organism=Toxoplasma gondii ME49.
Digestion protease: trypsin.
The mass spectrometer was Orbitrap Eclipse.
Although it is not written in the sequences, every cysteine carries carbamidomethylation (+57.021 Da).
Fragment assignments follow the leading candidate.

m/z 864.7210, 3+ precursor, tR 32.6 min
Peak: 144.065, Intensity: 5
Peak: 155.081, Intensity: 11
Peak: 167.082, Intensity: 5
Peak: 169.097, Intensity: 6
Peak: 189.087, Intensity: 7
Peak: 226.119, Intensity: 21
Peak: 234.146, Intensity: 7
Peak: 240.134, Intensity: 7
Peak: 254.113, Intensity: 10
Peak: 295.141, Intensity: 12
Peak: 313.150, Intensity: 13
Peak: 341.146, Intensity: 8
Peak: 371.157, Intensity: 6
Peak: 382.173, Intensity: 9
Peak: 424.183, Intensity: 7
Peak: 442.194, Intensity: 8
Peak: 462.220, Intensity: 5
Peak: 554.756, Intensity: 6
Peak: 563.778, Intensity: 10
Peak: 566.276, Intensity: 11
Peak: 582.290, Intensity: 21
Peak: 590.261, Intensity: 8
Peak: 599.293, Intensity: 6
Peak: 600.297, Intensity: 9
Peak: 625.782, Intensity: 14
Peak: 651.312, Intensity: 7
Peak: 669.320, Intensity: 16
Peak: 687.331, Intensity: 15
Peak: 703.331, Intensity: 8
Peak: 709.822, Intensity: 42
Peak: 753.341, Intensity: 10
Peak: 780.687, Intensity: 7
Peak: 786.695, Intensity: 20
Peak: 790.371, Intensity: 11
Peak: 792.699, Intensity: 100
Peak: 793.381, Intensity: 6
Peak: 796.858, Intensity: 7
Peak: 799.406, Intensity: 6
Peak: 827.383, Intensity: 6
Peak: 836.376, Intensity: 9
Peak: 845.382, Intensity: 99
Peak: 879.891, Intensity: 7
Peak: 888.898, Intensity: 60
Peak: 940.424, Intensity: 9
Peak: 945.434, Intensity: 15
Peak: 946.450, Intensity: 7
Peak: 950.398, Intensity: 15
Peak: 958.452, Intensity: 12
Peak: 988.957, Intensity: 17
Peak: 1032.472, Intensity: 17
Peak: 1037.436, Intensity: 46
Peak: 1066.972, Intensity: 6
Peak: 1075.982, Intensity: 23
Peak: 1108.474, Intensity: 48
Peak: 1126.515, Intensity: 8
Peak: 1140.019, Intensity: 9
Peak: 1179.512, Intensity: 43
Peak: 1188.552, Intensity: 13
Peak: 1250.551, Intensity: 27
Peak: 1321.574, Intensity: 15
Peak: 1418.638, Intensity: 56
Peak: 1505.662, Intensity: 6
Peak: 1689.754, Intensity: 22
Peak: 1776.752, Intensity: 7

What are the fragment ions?
792.699 y26 3+ | 845.382 y18 2+ | 888.898 y19 2+ | 1418.638 y15 | 1108.474 y11 | 1037.436 y10 | 1179.512 y12 | 709.822 y15 2+ | 1250.551 y13 | 1075.982 y23 2+ | 1689.754 y18 | 226.119 internal-PGA | 988.957 y21 2+ | 1032.472 y22 2+ | 950.398 y9 | 945.434 y20 2+ | 1321.574 y14 | 625.782 y13 2+ | 1188.552 y26 2+ | 313.150 internal-PGAS | 566.276 y6 | 155.081 internal-PG | 790.371 y8 | 753.341 y16 2+ | 836.376 y18-H2O 2+ | 1140.019 y25 2+ | 442.194 b5 | 590.261 y12 2+ | 879.891 y19-H2O 2+ | 189.087 a2 | 240.134 internal-PAA | 424.183 b5-H2O | 234.146 y2 | 796.858 y17 2+ | 1505.662 y16 | 371.157 b4 | 1066.972 y23-H2O 2+ | 169.097 internal-PA | 462.220 y5-NH3

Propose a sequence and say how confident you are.
DTPGASSSLSPSSPAAAASCSHSSSASK (0.99)